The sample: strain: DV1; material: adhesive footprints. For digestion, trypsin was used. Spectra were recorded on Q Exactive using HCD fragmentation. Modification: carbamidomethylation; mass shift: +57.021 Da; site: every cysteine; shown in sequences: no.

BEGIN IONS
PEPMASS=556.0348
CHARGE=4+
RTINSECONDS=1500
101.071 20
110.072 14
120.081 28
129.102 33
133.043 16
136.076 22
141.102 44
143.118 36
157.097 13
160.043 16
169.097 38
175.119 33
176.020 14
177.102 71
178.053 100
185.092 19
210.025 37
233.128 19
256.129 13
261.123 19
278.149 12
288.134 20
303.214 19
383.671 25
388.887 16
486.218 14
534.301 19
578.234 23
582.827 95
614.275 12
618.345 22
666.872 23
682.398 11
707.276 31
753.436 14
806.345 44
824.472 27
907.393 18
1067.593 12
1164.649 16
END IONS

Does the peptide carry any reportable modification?
None to report.

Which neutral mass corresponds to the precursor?
The value is 2220.110 Da, the product of (m/z − 1.00728) and 4.

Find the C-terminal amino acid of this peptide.
That is arginine (R).

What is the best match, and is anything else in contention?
{"PASTEQTSSPAPSGVAAHLEKR": 0.99}

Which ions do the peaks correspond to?
582.83 (y11++) | 141.10 (a2) | 169.10 (b2) | 129.10 (int. GV-CO) | 175.12 (y1) | 824.47 (y7) | 666.87 (y13++) | 618.35 (y12++) | 101.07 (imm(Q)) | 185.09 (int. SP) | 303.21 (y2) | 534.30 (y10++) | 388.89 (y11+++) | 1164.65 (y11) | 110.07 (imm(H)) | 486.22 (b5) | 753.44 (y6) | 256.13 (b3) | 157.10 (int. GV) | 1067.59 (y10) | 614.28 (b6) | 682.40 (y5)

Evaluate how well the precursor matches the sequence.
The calculated value is m/z 556.0356, and the resulting error is -1.5 ppm.